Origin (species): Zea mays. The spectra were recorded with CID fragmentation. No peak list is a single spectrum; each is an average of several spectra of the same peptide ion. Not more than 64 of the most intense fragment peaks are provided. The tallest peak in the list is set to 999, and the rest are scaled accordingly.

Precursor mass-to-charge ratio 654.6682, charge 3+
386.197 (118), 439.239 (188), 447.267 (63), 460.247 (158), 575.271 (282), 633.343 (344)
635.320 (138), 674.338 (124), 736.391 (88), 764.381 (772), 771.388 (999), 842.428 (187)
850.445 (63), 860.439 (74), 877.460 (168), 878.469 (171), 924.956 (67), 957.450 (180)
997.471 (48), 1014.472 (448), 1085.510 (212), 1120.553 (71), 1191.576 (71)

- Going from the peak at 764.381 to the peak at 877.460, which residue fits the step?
  Observed 113.079, residue mass 113.084, matched to leucine or isoleucine (L/I).

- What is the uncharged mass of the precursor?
  Neutral mass = 3 × (m/z − 1.00728) = 1960.983 Da.

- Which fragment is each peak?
  460.25,y4
575.27,y5 +D
674.34,y6 +V
771.39,y7 +P
386.20,y7^2+
842.43,y8 +A
957.45,y9 +D
1014.47,y10 +G
1085.51,y11 +A
447.27,b4
633.34,b5 +W
764.38,b6 +M
877.46,b7 +L
439.24,b7^2+
1120.55,b10 +AGD
1191.58,b11 +A
736.39,a6
878.47,b7 13C

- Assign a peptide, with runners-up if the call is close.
  HVPLWMLAGDAPVDGLDR, probability 99%